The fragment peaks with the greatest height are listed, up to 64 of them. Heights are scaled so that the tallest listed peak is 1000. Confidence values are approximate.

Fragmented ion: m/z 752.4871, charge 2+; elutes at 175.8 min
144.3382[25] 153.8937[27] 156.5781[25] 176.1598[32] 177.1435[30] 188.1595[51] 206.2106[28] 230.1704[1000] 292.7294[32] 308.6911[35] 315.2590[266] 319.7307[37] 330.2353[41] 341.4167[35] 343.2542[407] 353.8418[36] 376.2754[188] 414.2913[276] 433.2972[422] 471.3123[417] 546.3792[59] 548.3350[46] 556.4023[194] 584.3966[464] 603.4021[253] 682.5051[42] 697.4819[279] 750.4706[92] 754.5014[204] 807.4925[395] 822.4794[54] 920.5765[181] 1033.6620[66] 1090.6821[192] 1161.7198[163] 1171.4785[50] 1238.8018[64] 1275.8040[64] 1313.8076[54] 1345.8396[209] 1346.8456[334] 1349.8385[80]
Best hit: (tmt)-LAGLLGFGLGK(tmt) [high]
Source protein: OCIA domain-containing protein 2 (OCIAD2, Q56VL3); Taxon: Homo sapiens; Precursor neutral mass: 1502.960 Da
Ion assignments: 230.1704 -> cleaved tag | 315.2590 -> a1 | 343.2542 -> b1 | 376.2754 -> y1 | 414.2913 -> b2 | 433.2972 -> y2 | 471.3123 -> b3 | 546.3792 -> y3 | 556.4023 -> a4 | 584.3966 -> b4 | 603.4021 -> y4 | 697.4819 -> b5 | 750.4706 -> y5 | 754.5014 -> b6 | 807.4925 -> y6 | 920.5765 -> y7 | 1033.6620 -> y8 | 1090.6821 -> y9 | 1161.7198 -> y10

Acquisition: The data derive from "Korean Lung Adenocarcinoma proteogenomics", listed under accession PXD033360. Source organism: Homo sapiens. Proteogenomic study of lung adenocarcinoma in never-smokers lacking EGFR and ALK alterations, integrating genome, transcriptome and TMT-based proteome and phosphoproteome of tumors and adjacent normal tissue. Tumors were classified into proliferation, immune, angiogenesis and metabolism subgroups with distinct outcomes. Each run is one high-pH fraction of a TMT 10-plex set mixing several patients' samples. Sample conditions: material: lung tissue; clinical group: never-smoker lung adenocarcinoma without EGFR or ALK alteration; extract: tryptic peptides, high-pH reversed-phase fraction, global proteome; fraction: 17. Digestion protease: trypsin. Instrument used: Q Exactive. Fragmentation used: HCD.